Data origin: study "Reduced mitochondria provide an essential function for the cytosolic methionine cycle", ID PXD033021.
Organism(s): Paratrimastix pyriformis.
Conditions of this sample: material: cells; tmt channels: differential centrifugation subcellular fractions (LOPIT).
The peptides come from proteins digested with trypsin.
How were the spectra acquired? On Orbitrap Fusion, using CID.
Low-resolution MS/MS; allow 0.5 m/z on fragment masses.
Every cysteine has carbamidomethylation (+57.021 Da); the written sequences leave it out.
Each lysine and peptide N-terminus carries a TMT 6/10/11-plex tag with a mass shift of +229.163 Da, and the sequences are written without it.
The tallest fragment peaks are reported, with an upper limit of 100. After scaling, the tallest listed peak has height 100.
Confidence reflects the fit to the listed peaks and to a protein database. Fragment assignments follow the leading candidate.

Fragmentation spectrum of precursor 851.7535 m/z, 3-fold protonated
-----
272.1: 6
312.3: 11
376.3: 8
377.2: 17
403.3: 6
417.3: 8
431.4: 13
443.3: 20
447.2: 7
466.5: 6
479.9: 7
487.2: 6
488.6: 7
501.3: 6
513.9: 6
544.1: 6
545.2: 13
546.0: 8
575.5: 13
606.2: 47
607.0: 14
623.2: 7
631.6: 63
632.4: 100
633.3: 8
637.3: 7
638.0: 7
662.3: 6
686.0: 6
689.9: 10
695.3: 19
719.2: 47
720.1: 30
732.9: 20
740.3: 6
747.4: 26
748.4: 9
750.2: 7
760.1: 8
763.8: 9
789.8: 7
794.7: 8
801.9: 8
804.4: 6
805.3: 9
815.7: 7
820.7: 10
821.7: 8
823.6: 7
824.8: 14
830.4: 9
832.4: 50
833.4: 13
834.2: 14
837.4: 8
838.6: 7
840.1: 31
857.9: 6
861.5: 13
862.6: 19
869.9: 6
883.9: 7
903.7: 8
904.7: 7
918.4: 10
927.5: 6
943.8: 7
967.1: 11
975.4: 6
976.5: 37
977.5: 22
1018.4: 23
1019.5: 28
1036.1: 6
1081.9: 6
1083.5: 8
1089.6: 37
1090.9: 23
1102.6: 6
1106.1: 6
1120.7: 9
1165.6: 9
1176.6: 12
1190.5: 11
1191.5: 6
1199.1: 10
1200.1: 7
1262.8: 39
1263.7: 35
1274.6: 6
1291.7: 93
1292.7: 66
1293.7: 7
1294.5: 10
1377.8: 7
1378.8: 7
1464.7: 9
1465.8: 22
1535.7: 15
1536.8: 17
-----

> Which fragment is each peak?
632.4 is b4, 1291.7 is b10, 1292.7 is b10 isotope, 631.6 is y9++, 832.4 is y6, 606.2 is y4, 719.2 is y5, 1262.8 is y9, 976.5 is b7, 1089.6 is b8, 1263.7 is y9 isotope, 747.4 is b5, 1018.4 is y7, 977.5 is b7 isotope, 732.9 is y11++, 443.3 is y3, 862.6 is b6, 695.3 is b11++, 1536.8 is b12 isotope, 377.2 is b1, 1535.7 is b12, 607.0 is y4 isotope, 861.5 is b13++, 575.5 is b3, 833.4 is y6 isotope, 1176.6 is b9, 1190.5 is b18++, 312.3 is y2, 918.4 is b14++, 1464.7 is y11, 1165.6 is y8, 748.4 is b5 isotope, 633.3 is b4 isotope, 837.4 is y13-H2O++, 1378.8 is y10 isotope, 1377.8 is y10, 686.0 is b11-H2O++, 1274.6 is b10-NH3

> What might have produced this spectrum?
1. FPTGDDNISDPFWILYMHR: 0.99

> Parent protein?
THH1/TOM1/TOM3 domain-containing protein (PAPYR_1406, A0ABQ8UTQ4), residues 265 to 283.

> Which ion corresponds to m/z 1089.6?
Ion: b8. m/z: 1089.6. Corresponds to the first 8 residues (FPTGDDNI), charge 1+.

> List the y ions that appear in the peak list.
y2, y3, y4, y5, y6, y7, y8, y9, y10 and y11.

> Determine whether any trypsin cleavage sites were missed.
No site was missed.